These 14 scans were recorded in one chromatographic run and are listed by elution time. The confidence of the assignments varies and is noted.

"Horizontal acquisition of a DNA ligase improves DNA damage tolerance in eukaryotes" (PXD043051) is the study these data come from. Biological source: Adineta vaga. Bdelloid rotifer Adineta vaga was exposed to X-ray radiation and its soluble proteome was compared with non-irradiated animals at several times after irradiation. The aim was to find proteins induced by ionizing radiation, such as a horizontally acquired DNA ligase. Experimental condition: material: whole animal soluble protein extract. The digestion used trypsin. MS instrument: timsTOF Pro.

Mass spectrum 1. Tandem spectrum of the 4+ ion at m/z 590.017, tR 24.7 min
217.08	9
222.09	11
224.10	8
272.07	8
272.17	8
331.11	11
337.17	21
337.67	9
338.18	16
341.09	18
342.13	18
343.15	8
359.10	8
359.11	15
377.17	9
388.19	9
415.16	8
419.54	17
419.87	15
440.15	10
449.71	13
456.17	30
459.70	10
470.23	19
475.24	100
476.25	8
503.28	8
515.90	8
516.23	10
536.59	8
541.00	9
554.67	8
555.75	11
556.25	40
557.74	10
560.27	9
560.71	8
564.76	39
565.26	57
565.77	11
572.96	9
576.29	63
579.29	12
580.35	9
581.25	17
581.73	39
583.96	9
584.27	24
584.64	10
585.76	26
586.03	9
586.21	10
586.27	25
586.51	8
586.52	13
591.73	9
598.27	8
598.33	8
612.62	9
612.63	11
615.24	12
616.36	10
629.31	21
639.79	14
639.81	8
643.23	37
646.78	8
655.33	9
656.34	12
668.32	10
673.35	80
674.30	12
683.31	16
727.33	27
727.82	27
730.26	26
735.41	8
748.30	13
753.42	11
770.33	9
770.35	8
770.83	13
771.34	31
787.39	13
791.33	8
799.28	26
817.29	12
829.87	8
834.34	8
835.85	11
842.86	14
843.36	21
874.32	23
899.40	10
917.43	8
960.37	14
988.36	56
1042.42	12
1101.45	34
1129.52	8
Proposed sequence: ESC[Carbamidomethyl]FHSS[Dehydrated]GNIKPDENPTHYR, 35% or ESC[Carbamidomethyl]FHS[Dehydrated]SGNIKPDENPTHYR, 35% or ES[Dehydrated]C[Carbamidomethyl]FHSSGNIKPDENPTHYR, 10% or E[Dehydrated]SC[Carbamidomethyl]FHSSGNIKPDENPTHYR, 5%
Too few site-determining ions to place the modification firmly.
Peak assignments, assuming the first:
y2	338.18
y3	475.24
y4	576.29
y5	673.35
y5 2+	337.17
y6	787.39
y8 2+	516.23
y9 2+	564.76
y10 3+	419.54
y16 2+	917.43
b2	217.08
b7	817.29
b8	874.32
b9	988.36
b10	1101.45
b15 2+	842.86
y5-H2O	655.33
y6-NH3	770.35
y7-NH3	899.40
y7-H2O 2+	449.71
y9-H2O 2+	555.75
y9-NH3 2+	556.25
b3-H2O	359.10
b5-H2O	643.23
b6-H2O	730.26
b7-H2O	799.28
b15-NH3 2+	834.34
p-NH3 4+	585.76
internal-PDE	342.13
internal-PDEN	456.17
internal-KPDE	470.23
b15 2+ iso1	843.36

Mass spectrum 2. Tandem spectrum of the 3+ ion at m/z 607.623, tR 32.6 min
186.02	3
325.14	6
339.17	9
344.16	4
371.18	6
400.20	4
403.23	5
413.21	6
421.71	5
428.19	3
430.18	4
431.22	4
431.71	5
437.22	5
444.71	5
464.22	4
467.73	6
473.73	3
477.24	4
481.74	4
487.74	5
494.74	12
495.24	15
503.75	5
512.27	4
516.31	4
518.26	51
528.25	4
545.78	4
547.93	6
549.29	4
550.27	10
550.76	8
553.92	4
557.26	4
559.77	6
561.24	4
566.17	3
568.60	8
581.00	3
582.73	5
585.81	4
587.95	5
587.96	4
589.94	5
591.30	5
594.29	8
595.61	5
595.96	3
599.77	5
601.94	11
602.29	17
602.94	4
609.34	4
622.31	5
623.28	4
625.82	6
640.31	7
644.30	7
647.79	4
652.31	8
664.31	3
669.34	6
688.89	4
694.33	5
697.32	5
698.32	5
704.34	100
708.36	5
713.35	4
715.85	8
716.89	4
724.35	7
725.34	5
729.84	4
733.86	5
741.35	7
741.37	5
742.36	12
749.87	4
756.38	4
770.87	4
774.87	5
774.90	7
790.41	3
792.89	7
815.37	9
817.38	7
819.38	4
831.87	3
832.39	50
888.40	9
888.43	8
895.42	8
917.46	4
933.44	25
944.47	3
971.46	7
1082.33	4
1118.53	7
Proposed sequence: THSK[Carbamidomethyl]ETFTQWDLDR, 50% or TH[Carbamidomethyl]SKETFTQWDLDR, 15% or [Carbamidomethyl]-THSKETFTQWDLDR, 5%
Too few site-determining ions to place the modification firmly.
Peak assignments, assuming the first:
y3	403.23
y4	518.26
y5	704.34
y6	832.39
y7	933.44
y12 3+	528.25
b5	640.31
b6	741.35
b6 2+	371.18
b7	888.43
b7 2+	444.71
b8 2+	495.24
b10 2+	652.31
y5-NH3 2+	344.16
y6-NH3	815.37
b5-NH3	623.28
b8-H2O	971.46
b9-H2O 2+	550.27
b9-NH3 2+	550.76
p-NH3 3+	601.94

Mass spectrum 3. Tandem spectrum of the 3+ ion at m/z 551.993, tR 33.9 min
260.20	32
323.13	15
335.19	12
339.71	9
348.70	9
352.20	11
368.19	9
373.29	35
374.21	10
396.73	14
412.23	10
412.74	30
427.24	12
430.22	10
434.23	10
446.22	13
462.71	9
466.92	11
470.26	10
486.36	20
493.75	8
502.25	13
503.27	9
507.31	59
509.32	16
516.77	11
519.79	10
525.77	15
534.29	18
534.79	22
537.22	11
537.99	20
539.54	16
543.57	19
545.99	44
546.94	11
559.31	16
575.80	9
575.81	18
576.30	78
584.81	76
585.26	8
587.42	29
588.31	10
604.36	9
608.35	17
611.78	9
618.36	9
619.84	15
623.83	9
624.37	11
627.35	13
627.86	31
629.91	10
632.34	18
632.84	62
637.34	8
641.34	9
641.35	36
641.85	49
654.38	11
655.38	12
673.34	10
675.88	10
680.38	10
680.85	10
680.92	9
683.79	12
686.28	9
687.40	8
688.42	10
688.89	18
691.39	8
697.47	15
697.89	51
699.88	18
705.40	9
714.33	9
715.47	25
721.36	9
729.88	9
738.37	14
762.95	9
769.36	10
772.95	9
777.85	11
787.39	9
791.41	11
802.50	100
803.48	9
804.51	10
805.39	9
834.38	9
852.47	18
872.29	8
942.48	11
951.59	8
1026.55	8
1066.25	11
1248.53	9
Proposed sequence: LHNK[Methyl]PTFSQTILLK, 45% or LHNK[Methyl]PTFSQTLLLK, 45%
These differ only by I and L, which have the same mass.
Peak assignments, assuming the first:
y2	260.20
y3	373.29
y4	486.36
y5	587.42
y6	715.47
y7	802.50
b4	507.31
b5	604.36
b6	705.40
b7	852.47
b8 2+	470.26
b9 2+	534.29
b10 2+	584.81
b11 2+	641.35
b12 2+	697.89
y6-H2O	697.47
b6-H2O	687.40
b9-NH3 2+	525.77
b10-H2O 2+	575.81
b10-NH3 2+	576.30
b11-H2O 2+	632.34
b11-NH3 2+	632.84
b12-H2O 2+	688.89
p-H2O 3+	545.99
b9 2+ iso1	534.79
b11 2+ iso1	641.85

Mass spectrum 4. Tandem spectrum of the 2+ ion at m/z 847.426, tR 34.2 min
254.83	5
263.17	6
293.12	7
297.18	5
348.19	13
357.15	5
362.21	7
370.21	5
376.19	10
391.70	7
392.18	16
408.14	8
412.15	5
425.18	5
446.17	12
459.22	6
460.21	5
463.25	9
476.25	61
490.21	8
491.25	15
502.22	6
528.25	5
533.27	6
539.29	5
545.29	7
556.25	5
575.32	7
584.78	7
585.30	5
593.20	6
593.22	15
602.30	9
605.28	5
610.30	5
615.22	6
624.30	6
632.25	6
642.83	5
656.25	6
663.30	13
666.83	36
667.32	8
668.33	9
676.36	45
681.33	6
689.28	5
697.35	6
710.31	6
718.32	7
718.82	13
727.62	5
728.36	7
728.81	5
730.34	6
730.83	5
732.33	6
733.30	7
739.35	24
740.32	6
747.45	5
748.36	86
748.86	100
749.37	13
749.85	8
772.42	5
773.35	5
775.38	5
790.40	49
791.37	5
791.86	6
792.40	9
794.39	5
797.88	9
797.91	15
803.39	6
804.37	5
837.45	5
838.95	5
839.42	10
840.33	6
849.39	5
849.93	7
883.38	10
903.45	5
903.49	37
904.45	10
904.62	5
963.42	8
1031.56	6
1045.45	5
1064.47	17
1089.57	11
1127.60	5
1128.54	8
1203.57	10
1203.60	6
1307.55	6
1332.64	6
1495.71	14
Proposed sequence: VVYEN[Deamidated]GQLNTVQGSGK, 80%
Peak assignments:
y4	348.19
y5	476.25
y6	575.32
y7	676.36
y8	790.40
y9	903.49
y10	1031.56
y12	1203.60
y12 2+	602.30
y13	1332.64
y13 2+	666.83
y14	1495.71
y14 2+	748.36
y15 2+	797.88
b3	362.21
b4	491.25
b6	663.30
b7	791.37
b8	904.45
y5-NH3	459.22
y14-H2O 2+	739.35
b7-H2O	773.35
a4	463.25
internal-YE	293.12
internal-VYE	392.18
internal-YEN[Deamidated]	408.14
y14 2+ iso1	748.86

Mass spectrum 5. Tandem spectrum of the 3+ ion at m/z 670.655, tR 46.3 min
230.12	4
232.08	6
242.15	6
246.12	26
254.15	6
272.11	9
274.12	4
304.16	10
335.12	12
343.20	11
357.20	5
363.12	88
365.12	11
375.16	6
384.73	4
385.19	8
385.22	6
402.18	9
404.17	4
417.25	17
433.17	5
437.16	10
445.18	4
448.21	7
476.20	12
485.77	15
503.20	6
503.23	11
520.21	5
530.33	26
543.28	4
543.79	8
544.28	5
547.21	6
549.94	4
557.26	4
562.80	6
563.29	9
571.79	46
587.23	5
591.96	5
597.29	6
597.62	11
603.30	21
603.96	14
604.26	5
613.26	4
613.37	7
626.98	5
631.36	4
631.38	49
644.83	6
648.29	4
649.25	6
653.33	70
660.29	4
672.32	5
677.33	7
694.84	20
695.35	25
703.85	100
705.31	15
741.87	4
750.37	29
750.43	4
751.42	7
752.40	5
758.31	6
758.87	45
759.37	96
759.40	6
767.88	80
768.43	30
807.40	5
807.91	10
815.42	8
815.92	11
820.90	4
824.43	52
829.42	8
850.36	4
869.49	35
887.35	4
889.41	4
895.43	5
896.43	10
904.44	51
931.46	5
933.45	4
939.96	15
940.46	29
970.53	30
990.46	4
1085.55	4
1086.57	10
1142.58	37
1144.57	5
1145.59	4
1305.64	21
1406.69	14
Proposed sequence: MAC[Carbamidomethyl]IQTYGDTTHTLVE[Methyl]R, 70% or MAC[Carbamidomethyl]IQTYGDTTHTLVER[Methyl], 5%
Too few site-determining ions to place the modification firmly.
Peak assignments, assuming the first:
y3	417.25
y4	530.33
y5	631.38
y6	768.43
y7	869.49
y8	970.53
y8 2+	485.77
y9	1085.55
y9 2+	543.28
y10	1142.58
y10 2+	571.79
y11	1305.64
y11 2+	653.33
y12	1406.69
y12 2+	703.85
y13 2+	767.88
y14 2+	824.43
y15 2+	904.44
y15 3+	603.30
y16 2+	939.96
y16 3+	626.98
b3	363.12
b4	476.20
b5	604.26
b6	705.31
y5-H2O	613.37
y6-H2O	750.43
y6-NH3	751.42
y10-H2O 2+	562.80
y10-NH3 2+	563.29
y12-H2O 2+	694.84
y12-NH3 2+	695.35
y13-H2O 2+	758.87
y13-NH3 2+	759.37
y14-H2O 2+	815.42
y14-NH3 2+	815.92
y15-H2O 2+	895.43
b5-NH3	587.23
b7-H2O	850.36
a3	335.12
a4	448.21
internal-IQ	242.15
internal-C[Carbamidomethyl]I	274.12
internal-IQT	343.20
internal-C[Carbamidomethyl]IQ	402.18
internal-TYGD	437.16
internal-C[Carbamidomethyl]IQT	503.23
y16 2+ iso1	940.46

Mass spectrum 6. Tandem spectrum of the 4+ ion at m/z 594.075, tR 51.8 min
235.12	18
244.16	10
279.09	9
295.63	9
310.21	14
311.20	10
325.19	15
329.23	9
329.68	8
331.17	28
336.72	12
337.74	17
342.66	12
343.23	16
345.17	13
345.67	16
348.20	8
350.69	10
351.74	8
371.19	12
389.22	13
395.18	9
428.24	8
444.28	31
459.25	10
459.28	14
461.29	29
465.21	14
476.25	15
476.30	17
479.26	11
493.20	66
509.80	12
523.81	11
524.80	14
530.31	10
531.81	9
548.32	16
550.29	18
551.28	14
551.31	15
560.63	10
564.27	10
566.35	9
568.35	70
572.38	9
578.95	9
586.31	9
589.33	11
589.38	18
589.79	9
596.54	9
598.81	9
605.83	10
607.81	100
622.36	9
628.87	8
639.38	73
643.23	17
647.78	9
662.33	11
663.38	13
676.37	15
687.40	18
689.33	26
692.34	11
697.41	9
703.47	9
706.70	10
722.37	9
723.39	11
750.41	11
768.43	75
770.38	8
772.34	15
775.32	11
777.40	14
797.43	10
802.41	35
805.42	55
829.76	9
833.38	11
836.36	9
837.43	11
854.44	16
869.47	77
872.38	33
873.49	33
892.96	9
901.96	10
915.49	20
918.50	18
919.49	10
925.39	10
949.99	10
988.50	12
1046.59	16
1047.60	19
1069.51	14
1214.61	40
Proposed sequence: LKPHLLTQDLPEDWDKTPVK, 70% or LKPHLLSQEIPEDWDKTPVK, 20%
Different peptides fit this precursor.
Peak assignments, assuming the first:
y3	343.23
y4	444.28
y5	572.38
y6	687.40
y7	873.49
y8	988.50
y10	1214.61
y10 2+	607.81
y15 2+	892.96
b4	476.30
b5	589.38
b6 2+	351.74
b8 3+	311.20
b9	1046.59
b9 2+	523.81
b11 2+	628.87
y7-H2O 2+	428.24
y10-H2O 2+	598.81
internal-PHL	348.20
internal-PHLL	461.29
internal-PEDWD	643.23
b9 iso1	1047.60

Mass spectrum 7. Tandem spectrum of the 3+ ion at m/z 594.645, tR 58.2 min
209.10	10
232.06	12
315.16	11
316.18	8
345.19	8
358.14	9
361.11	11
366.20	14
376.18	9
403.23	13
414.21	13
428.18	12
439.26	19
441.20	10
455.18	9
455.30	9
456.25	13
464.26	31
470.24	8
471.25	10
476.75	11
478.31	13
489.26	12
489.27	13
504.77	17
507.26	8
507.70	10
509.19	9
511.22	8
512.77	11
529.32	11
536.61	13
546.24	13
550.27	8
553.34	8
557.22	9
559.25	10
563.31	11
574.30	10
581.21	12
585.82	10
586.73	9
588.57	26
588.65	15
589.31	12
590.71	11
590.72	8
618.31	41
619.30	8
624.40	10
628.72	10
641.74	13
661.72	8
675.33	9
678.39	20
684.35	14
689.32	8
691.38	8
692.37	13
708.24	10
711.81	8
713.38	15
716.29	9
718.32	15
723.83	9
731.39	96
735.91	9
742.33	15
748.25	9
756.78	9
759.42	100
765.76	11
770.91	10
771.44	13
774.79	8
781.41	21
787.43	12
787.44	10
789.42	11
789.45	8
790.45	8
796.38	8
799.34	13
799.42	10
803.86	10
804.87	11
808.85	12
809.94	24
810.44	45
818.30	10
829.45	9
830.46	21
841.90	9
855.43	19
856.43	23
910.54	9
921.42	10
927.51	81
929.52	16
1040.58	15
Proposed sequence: YTYEK[Carbamidomethyl]IPVLEIDGGK, 70%
Peak assignments:
y4	376.18
y5	489.27
y6	618.31
y7	731.39
y7 2+	366.20
y8	830.46
y9	927.51
y9 2+	464.26
y10	1040.58
y13 2+	759.42
y14 2+	809.94
b3	428.18
b4	557.22
b5	742.33
b6	855.43
b7 2+	476.75
y5-H2O	471.25
y7-H2O	713.38
b9-NH3 2+	574.30
b13-NH3 2+	781.41
p-H2O 3+	588.65
internal-PVLE	439.26
y14 2+ iso1	810.44

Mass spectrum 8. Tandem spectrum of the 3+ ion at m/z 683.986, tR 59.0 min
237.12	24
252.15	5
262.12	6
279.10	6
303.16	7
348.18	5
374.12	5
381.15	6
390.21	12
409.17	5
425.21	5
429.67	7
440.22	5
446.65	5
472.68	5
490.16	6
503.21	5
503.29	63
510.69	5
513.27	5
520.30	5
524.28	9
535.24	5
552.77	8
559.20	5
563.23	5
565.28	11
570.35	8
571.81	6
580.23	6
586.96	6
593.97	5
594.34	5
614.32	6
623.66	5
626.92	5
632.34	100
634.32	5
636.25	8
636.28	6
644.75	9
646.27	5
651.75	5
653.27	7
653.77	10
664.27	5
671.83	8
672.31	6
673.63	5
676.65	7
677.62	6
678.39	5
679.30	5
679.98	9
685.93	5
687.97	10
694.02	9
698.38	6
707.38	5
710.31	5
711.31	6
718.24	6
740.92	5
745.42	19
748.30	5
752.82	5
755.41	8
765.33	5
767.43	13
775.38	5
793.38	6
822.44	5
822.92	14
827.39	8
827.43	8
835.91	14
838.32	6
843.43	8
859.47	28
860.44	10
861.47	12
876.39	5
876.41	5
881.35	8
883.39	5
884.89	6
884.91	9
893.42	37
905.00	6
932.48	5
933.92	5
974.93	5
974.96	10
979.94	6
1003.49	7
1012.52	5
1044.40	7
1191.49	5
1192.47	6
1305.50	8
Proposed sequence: TYDED[Methyl]KDYFNIEINTR, 30% or TYDEDKD[Methyl]YFNIEINTR, 30% or TYDE[Methyl]DKDYFNIEINTR, 20% or TYDEDK[Methyl]DYFNIEINTR, 5%
Too few site-determining ions to place the modification firmly.
Peak assignments, assuming the first:
y3	390.21
y4	503.29
y4 2+	252.15
y5	632.34
y6	745.42
y7	859.47
y13 2+	835.91
y14 2+	893.42
y15 2+	974.96
b7	881.35
b8	1044.40
b9	1191.49
b10 2+	653.27
y5-H2O	614.32
y13-NH3 2+	827.39
y14-NH3 2+	884.91
b6-H2O	748.30
b10-NH3 2+	644.75
b12-H2O 2+	765.33
a2	237.12
internal-FN	262.12
internal-YD	279.10
internal-DED[Methyl]	374.12

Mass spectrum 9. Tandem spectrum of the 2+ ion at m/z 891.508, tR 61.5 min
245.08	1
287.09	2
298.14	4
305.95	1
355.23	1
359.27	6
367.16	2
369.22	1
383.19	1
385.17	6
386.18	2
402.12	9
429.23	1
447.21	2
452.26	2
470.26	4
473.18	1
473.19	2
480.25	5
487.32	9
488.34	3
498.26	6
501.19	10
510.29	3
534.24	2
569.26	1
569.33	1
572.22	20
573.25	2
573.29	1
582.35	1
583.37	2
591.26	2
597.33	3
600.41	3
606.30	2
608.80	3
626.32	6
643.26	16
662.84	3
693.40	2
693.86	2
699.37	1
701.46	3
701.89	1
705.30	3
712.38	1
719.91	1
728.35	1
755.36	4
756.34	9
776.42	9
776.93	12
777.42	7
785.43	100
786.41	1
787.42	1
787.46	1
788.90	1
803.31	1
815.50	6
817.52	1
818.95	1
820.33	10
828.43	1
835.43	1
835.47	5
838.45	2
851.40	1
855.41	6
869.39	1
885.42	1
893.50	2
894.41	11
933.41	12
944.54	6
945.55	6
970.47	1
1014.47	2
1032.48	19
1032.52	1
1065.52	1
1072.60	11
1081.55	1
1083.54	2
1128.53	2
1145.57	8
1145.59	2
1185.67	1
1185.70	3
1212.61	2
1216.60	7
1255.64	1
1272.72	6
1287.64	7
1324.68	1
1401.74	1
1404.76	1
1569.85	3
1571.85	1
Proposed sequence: no peptide assigned

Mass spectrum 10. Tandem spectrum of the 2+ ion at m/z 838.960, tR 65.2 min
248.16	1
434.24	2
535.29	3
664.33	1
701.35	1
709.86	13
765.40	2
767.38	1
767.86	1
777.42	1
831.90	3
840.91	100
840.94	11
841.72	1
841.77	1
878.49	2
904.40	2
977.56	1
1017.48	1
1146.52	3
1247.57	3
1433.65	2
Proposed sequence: TDKNQLVLGYWAIR, 55%
Peak assignments:
y6	765.40
y7	878.49
y8	977.56

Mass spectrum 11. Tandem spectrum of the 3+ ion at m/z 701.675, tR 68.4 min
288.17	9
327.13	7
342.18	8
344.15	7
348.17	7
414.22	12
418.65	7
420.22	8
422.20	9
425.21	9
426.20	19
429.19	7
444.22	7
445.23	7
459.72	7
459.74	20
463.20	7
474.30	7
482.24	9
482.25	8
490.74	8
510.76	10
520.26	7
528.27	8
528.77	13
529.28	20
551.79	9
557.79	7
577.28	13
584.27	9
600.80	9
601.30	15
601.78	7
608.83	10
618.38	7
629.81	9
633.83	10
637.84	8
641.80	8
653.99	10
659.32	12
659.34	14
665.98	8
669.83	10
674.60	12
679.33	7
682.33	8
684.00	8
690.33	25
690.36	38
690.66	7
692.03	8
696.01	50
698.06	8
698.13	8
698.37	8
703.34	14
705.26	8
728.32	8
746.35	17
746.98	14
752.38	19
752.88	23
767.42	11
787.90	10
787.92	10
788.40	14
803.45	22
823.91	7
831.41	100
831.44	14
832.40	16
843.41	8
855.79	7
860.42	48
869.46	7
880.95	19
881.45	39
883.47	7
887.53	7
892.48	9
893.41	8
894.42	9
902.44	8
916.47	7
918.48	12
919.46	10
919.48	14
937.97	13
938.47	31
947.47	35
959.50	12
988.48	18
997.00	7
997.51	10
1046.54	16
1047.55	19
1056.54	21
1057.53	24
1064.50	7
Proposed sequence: GAVNVSAFVGHGIFPNDSWK via the M+1 peak, 15% or GAVN[Deamidated]VSAFVGHGIFPNDSWK, 10%
Peak assignments, assuming the first:
y3	420.22
y6	746.35
y7	893.41
y10 2+	600.80
y13 2+	752.38
y14 2+	787.90
y15 2+	831.41
y16 2+	880.95
y17 2+	937.97
b4	342.18
b6	528.27
b11 2+	520.26
y6-H2O	728.32
y8-H2O	988.48
y12-H2O 2+	669.83
b6 iso1	529.28
y10 2+ iso1	601.30
y13 2+ iso1	752.88
y14 2+ iso1	788.40
y16 2+ iso1	881.45
y7 iso1	894.42
y17 2+ iso1	938.47

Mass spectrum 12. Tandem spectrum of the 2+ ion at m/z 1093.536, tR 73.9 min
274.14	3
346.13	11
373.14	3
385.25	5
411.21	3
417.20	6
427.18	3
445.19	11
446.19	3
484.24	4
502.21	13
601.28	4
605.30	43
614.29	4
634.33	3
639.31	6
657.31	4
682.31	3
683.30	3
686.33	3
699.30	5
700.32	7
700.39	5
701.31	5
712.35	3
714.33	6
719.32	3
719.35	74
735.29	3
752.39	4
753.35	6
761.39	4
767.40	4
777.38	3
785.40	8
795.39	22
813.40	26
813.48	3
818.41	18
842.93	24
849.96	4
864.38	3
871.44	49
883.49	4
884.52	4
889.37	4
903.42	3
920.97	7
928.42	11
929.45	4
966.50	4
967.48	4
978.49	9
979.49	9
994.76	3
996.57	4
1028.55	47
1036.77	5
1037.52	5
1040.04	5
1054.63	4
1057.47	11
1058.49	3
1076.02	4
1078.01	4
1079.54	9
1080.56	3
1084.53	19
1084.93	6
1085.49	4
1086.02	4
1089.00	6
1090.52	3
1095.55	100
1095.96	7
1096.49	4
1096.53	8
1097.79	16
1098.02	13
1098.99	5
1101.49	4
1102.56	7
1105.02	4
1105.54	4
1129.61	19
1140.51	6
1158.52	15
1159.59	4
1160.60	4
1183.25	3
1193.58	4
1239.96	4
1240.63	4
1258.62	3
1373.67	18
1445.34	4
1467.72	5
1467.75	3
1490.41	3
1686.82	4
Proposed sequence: unassigned

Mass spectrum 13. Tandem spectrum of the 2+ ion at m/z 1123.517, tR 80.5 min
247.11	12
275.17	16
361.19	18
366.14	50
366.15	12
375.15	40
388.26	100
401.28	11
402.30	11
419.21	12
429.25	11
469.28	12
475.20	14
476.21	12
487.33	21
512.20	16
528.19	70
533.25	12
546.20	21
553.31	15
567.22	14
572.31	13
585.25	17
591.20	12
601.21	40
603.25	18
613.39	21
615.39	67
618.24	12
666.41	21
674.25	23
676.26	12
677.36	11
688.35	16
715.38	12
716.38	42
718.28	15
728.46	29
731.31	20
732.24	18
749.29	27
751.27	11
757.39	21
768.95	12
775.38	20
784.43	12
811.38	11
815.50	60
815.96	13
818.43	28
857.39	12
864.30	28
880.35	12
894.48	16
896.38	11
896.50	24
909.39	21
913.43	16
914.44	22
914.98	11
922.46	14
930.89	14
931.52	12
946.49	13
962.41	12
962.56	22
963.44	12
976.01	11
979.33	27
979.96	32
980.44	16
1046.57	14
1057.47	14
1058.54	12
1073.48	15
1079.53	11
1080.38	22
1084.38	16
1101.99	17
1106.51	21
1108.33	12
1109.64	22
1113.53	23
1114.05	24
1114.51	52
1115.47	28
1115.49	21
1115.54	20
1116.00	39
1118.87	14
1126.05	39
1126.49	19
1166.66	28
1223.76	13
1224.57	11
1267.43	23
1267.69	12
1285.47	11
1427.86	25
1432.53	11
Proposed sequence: SGE[Methyl]SENMDDTGFFSIQVLQK, 85%
Peak assignments:
y2	275.17
y3	388.26
y4	487.33
y5	615.39
y6	728.46
y7	815.50
y8	962.56
y9	1109.64
y10	1166.66
y11	1267.69
y17 2+	979.96
b4	375.15
b6	618.24
b7	749.29
b8	864.30
b9	979.33
b10	1080.38
b6-NH3	601.21
b7-NH3	732.24
b12-NH3	1267.43
p-H2O 2+	1114.51
internal-QVLQ	469.28

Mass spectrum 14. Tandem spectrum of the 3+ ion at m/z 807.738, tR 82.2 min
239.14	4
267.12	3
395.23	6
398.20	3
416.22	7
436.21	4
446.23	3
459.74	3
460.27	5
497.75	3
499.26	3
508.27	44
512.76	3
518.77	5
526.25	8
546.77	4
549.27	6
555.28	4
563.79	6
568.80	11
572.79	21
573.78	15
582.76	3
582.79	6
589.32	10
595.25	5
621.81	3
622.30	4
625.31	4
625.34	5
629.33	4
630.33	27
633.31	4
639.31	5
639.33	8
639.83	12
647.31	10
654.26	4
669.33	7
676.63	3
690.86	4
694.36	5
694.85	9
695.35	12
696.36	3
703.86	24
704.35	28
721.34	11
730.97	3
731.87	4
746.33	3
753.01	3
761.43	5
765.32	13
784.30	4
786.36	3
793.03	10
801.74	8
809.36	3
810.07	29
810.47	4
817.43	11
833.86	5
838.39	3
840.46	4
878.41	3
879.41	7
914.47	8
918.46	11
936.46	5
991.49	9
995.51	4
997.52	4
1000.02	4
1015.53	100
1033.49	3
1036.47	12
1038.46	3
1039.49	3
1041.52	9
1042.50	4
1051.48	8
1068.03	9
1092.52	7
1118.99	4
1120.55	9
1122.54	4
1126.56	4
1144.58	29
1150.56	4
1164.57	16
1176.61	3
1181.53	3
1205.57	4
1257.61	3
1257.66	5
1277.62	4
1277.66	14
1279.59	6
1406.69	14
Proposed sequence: GSK[Methyl]PPPDGWDLIEPTLDELE[Methyl]GK, 40% or GSKPPPD[Methyl]GWDLIEPTLDELE[Methyl]GK, 35%
Too few site-determining ions to place the modification firmly.
Peak assignments, assuming the first:
y4	460.27
y5	589.32
y6	704.35
y7	817.43
y8 2+	459.74
y9	1015.53
y9 2+	508.27
y10	1144.58
y10 2+	572.79
y11	1257.66
y11 2+	629.33
y19 2+	1068.03
b9	936.46
b10	1051.48
b10 2+	526.25
b11	1164.57
b11 2+	582.79
b12	1277.66
b12 2+	639.33
b13	1406.69
b13 2+	703.86
y9-H2O	997.52
y9-H2O 2+	499.26
y10-H2O	1126.56
y10-H2O 2+	563.79
b10-H2O	1033.49
b11-H2O 2+	573.78
b12-H2O 2+	630.33
b13-H2O 2+	694.85
b13-NH3 2+	695.35
p-H2O 3+	801.74
b12 2+ iso1	639.83